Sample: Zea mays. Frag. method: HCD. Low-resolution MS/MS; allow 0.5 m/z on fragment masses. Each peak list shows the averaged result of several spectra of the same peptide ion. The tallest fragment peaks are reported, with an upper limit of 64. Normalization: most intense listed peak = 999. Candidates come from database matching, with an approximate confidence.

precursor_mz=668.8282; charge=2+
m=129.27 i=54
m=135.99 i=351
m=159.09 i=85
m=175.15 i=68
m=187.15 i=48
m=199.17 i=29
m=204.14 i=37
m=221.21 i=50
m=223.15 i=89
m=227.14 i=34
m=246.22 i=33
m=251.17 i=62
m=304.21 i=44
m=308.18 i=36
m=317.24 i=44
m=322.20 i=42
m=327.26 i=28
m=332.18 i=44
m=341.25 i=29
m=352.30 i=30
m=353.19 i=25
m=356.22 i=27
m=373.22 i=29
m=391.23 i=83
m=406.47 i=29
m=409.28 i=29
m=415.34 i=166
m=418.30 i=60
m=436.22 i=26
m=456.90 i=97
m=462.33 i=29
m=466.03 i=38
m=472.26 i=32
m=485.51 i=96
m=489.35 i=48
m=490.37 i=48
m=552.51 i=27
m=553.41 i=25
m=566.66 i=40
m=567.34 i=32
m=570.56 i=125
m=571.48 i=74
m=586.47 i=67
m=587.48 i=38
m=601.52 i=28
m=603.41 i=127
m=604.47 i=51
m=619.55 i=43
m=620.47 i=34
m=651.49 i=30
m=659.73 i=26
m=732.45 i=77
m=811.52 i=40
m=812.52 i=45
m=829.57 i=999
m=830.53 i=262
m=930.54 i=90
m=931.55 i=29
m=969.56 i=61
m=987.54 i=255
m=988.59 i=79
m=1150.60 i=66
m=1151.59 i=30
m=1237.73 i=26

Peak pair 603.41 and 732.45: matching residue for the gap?
Delta = 129.04; match: glutamate (E) (residue mass 129.04).

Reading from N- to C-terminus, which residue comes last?
Arginine, symbol R.

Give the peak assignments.
y1 175.15, y2 246.22, y3 317.24, y4 418.30, y5 489.35, y6 603.41, y7 732.45, y8 829.57, y8(2+) 415.34, y9 930.54, y10 987.54, y11 1150.60, y12 1237.73, y12(2+) 619.55, b2 187.15, y5-NH3 472.26, y8-H2O 811.52, y8-NH3 812.52, y9-H2O(2+) 456.90, y10-H2O 969.56, y10-H2O(2+) 485.51, b3-H2O 332.18, a2 159.09, a3 322.20, imm. Y 135.99, y6 isotope 604.47, y8 isotope 830.53, y9 isotope 931.55, y10 isotope 988.59, y11 isotope 1151.59

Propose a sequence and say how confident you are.
- VSYGTPENATAAR | confident, 99%

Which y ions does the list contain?
y1, y2, y3, y4, y5, y6, y7, y8, y9, y10, y11 and y12.

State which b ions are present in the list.
b2.

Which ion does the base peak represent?
m/z 829.57: y8, the last 8 residues (PENATAAR), charge 1+.